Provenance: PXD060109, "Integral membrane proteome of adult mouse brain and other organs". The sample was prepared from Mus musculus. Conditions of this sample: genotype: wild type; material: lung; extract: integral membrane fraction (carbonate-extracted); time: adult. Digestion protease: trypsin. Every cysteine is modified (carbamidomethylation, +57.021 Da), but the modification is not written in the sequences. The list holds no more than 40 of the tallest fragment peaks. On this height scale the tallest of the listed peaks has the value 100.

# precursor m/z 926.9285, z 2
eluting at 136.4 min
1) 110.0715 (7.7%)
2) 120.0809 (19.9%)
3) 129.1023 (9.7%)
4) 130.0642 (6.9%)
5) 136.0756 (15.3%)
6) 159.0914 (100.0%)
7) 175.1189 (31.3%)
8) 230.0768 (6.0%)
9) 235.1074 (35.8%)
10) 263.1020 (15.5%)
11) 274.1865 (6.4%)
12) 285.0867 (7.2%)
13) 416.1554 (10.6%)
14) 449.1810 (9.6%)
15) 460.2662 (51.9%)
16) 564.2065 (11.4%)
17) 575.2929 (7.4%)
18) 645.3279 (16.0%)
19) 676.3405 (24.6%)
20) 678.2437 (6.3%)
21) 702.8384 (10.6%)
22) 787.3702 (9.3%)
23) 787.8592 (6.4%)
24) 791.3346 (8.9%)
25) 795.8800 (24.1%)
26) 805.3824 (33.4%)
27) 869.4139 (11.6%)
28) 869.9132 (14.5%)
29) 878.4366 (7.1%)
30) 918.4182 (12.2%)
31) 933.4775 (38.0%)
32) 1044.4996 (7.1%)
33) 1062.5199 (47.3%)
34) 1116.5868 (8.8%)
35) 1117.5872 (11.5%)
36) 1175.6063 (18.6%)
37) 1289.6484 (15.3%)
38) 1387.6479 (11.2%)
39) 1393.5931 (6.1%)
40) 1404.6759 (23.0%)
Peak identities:
  175.1189 y1
  274.1865 y2
  460.2662 y3
  575.2929 y4
  676.3405 y5
  805.3824 y6
  933.4775 y7
  1062.5199 y8
  1175.6063 y9
  1289.6484 y10
  645.3279 y10(2+)
  1404.6759 y11
  702.8384 y11(2+)
  795.8800 y12(2+)
  869.4139 y13(2+)
  263.1020 b2
  449.1810 b3
  564.2065 b4
  791.3346 b6
  1393.5931 b11
  787.3702 y6-H2O
  1044.4996 y8-H2O
  1387.6479 y11-NH3
  235.1074 a2
  918.4182 prec-NH3(2+)
  230.0768 int(DN)
  416.1554 int(WDN)
  120.0809 imm F
  159.0914 imm W
  869.9132 y13(2+)+i
Candidates, best first: {"DFWDNLEKETDWVR": "99%"}
Modifications: none
Elemental formula: C84H117N21O27
Intensity explained: 88%
Bond coverage: 13 of 13
Protein's organism: Mus musculus